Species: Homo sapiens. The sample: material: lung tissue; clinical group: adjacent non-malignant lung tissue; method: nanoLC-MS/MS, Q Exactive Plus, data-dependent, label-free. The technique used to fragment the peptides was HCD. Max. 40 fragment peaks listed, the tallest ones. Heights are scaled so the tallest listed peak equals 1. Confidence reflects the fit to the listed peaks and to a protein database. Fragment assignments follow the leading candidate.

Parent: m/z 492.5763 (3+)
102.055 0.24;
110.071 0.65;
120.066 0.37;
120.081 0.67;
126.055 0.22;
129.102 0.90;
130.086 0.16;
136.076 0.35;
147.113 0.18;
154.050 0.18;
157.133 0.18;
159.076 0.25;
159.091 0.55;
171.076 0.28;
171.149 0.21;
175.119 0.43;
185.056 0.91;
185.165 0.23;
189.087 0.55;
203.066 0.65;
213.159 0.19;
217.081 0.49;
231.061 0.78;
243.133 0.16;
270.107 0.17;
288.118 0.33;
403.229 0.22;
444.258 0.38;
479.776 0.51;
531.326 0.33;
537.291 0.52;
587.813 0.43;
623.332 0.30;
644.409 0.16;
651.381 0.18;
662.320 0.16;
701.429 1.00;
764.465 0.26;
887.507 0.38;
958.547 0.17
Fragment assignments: imm(E) (102.055), imm(W) (159.091), y1 (175.119), int TD-CO (189.087), a2 (203.066), int TD (217.081), b2 (231.061), int DAT-H2O (270.107), int DAT (288.118), y3 (403.229), y7^2+ (444.258), y8^2+ (479.776), y4 (531.326), y9^2+ (537.291), y10^2+ (587.813), y11^2+ (623.332), y5 (644.409), y6 (701.429), y7 (887.507), y8 (958.547)
Rank 1: DDATDAWGIKVER, confident, 99%
Error: +1.3 ppm
Share of listed intensity explained: 56%
Taxon: Homo sapiens
Measured neutral mass: 1474.707 Da